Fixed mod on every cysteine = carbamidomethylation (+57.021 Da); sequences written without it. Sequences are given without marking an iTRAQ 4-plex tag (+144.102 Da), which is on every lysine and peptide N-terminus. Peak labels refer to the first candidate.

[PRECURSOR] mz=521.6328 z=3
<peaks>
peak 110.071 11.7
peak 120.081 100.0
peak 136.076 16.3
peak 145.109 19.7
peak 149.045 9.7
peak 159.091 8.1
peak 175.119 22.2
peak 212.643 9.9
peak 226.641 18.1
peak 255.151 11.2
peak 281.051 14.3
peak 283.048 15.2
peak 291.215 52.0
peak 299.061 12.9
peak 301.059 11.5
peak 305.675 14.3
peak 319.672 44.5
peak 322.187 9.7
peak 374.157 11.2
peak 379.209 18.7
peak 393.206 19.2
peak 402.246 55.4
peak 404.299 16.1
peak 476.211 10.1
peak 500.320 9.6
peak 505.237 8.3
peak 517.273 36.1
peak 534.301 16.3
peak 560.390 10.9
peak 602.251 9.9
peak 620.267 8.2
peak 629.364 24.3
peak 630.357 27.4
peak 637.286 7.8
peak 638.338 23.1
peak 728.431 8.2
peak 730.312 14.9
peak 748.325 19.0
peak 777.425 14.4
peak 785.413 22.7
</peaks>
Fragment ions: [(291.215, "y1"), (534.301, "y3"), (402.246, "y2-H2O"), (517.273, "y3-NH3"), (629.364, "y4-H2O"), (630.357, "y4-NH3"), (785.413, "b6-H2O"), (145.109, "tag ion")]
Suggested sequence: LEESLSIINEK
Estimated confidence: 60%
Runners-up: anything else (40%)

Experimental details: The sample under study is from Mus musculus. Experimental condition: material: sperm; itraq mix: Cmtm4 knockout and wild type. Peptides were generated by digestion with trypsin. Measurements were performed with Q Exactive as the instrument.